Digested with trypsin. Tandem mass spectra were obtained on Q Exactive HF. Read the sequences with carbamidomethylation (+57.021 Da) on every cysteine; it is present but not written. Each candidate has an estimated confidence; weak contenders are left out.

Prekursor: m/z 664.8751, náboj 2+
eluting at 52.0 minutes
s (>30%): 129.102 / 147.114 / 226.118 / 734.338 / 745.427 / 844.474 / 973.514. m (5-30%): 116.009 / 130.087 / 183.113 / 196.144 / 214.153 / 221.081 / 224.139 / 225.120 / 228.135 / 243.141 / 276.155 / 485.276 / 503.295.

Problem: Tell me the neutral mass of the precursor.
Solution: The m/z less the proton mass (1.00728), all multiplied by 2, is 1327.736 Da.

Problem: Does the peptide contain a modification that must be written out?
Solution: No, there is none to report.

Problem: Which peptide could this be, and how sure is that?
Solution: INKEVIENLEK
Estimated probability: 99%

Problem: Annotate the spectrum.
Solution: 129.10 y1-18, 130.09 y1-17, 147.11 y1, 228.14 b2, 276.16 y2, 485.28 b4, 844.47 y7, 973.51 y8

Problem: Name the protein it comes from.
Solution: PTS system sucrose-specific EIIBCA component (SP_1722, A0A0H2UR65), residues 40 to 50.